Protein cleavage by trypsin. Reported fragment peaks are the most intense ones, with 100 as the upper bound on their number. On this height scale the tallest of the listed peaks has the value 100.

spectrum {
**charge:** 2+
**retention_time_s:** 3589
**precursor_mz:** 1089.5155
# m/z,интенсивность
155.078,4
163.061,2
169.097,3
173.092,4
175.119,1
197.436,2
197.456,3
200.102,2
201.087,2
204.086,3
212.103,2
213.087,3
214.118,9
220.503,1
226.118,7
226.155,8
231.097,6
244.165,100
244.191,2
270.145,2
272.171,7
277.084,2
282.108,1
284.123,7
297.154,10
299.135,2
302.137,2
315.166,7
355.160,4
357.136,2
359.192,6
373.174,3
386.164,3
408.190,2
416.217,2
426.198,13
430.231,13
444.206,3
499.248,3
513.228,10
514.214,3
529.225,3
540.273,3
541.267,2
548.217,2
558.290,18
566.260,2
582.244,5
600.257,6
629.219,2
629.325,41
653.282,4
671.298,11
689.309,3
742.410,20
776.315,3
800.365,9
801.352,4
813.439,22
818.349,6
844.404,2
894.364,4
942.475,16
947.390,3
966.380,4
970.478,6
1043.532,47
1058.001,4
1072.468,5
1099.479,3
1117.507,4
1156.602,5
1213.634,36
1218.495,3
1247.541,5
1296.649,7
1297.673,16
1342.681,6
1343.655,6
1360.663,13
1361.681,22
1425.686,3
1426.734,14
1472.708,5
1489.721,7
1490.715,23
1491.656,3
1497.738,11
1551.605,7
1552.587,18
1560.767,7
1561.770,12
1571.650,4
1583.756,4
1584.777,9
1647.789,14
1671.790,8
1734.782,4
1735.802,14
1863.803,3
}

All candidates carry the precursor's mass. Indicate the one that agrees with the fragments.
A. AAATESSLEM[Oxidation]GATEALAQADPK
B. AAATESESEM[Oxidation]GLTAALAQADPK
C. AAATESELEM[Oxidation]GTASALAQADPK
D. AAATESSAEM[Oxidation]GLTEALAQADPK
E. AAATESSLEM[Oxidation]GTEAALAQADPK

Best fit: D
Per candidate, the matched b and y ions number 14 for A, 11 for B, 11 for C, 20 for D and 12 for E.

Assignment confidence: near certain, 99%
Peak identities: 173.09 = int. AT, 200.10 = int. AQ, 201.09 = int. AE, 213.09 = int. DP, 214.12 = b3, 226.16 = y2-H2O, 231.10 = int. TE, 244.17 = y2, 277.08 = int. EM[Oxidation], 284.12 = int. ADP, 297.15 = b4-H2O, 302.14 = int. ATE, 315.17 = b4, 359.19 = y3, 386.16 = int. AQAD, 426.20 = b5-H2O, 430.23 = y4, 444.21 = b5, 513.23 = b6-H2O, 540.27 = y5-H2O, 541.27 = y5-NH3, 558.29 = y5, 600.26 = b7-H2O, 629.33 = y6, 671.30 = b8-H2O, 689.31 = b8, 742.41 = y7, 813.44 = y8, 818.35 = b9, 942.48 = y9, 947.39 = b10-H2O, 1043.53 = y10, 1156.60 = y11, 1213.63 = y12, 1342.68 = y13-H2O, 1343.66 = y13-NH3, 1360.66 = y13, 1472.71 = y14-NH3, 1489.72 = y14, 1560.77 = y15, 1561.77 = y15 isotope, 1647.79 = y16